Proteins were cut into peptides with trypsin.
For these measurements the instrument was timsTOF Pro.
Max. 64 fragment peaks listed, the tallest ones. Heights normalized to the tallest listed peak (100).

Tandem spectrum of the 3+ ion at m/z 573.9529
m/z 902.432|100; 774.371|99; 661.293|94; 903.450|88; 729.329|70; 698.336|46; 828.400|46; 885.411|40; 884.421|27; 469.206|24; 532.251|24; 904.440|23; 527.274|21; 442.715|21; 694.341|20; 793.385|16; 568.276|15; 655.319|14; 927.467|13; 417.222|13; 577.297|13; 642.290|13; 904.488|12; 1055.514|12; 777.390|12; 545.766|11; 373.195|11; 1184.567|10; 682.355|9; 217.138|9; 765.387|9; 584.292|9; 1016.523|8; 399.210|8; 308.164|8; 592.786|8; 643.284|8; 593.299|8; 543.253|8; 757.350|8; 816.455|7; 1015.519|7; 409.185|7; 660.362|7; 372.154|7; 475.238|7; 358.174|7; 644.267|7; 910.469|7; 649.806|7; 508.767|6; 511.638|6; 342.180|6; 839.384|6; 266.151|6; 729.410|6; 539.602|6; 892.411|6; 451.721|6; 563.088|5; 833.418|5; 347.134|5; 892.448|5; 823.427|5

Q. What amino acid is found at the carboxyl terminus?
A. Arginine (R).

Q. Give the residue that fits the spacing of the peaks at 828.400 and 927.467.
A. With a residue mass of 99.068, valine (V) matches the gap of 99.067.

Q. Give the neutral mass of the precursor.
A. Multiplying (m/z − 1.00728) by 3 gives a neutral mass of 1718.837 Da.

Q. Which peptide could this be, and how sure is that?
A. NPLPNEQVVSDQHSR
Posterior probability: 99%

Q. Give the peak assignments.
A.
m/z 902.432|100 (unknown); 774.371|99 (unknown); 661.293|94 (unknown); 903.450|88 (unknown); 729.329|70 (y6); 698.336|46 (y12(2+)); 828.400|46 (y7); 885.411|40 (unknown); 884.421|27 (unknown); 469.206|24 (int. PNEQ); 532.251|24 (unknown); 904.440|23 (unknown); 527.274|21 (y4); 442.715|21 (unknown); 694.341|20 (unknown); 793.385|16 (b7); 568.276|15 (parent-NH3(3+)); 655.319|14 (unknown); 927.467|13 (y8); 417.222|13 (unknown); 577.297|13 (unknown); 642.290|13 (y5); 904.488|12 (unknown); 1055.514|12 (y9); 777.390|12 (unknown); 545.766|11 (unknown); 373.195|11 (unknown); 1184.567|10 (y10); 682.355|9 (unknown); 217.138|9 (unknown); 765.387|9 (a7); 584.292|9 (unknown); 1016.523|8 (unknown); 399.210|8 (y3); 308.164|8 (b3-NH3); 592.786|8 (y10(2+)); 643.284|8 (unknown); 593.299|8 (unknown); 543.253|8 (unknown); 757.350|8 (unknown); 816.455|7 (unknown); 1015.519|7 (unknown); 409.185|7 (unknown); 660.362|7 (unknown); 372.154|7 (int. NEQ); 475.238|7 (unknown); 358.174|7 (unknown); 644.267|7 (unknown); 910.469|7 (unknown); 649.806|7 (y11(2+)); 508.767|6 (unknown); 511.638|6 (unknown); 342.180|6 (unknown); 839.384|6 (unknown); 266.151|6 (unknown); 729.410|6 (unknown); 539.602|6 (unknown); 892.411|6 (unknown); 451.721|6 (unknown); 563.088|5 (unknown); 833.418|5 (unknown); 347.134|5 (unknown); 892.448|5 (b8); 823.427|5 (unknown)